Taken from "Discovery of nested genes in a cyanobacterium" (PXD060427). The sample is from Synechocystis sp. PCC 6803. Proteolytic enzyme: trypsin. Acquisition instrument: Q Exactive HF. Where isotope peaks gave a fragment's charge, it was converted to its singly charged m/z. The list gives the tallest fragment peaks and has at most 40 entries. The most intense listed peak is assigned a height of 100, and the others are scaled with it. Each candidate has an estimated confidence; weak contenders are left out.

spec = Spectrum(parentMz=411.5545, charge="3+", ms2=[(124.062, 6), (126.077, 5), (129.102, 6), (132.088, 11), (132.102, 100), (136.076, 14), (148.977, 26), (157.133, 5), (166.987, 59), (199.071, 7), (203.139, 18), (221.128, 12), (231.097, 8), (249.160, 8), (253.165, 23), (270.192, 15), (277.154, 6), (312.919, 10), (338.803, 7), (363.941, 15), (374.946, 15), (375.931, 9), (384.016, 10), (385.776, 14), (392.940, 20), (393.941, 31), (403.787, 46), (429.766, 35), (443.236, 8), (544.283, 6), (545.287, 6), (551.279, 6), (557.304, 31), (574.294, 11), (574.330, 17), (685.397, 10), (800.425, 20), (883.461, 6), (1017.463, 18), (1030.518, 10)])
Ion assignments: 132.102 -> y1 | 203.139 -> y2 | 270.192 -> b2 | 557.304 -> b5 | 685.397 -> b6 | 800.425 -> b7 | 1030.518 -> b9 | 551.279 -> b10 2+ | 253.165 -> b2-NH3 | 883.461 -> b8-H2O
Likeliest peptide: IRTGEKDTEAI
Assignment confidence: secure
Modifications: none
Error: +0.7 ppm
From protein: Nitrogen regulatory protein P-II (glnB, Q55247)
Protein's organism: Synechocystis sp.
Precursor neutral mass: 1231.642 Da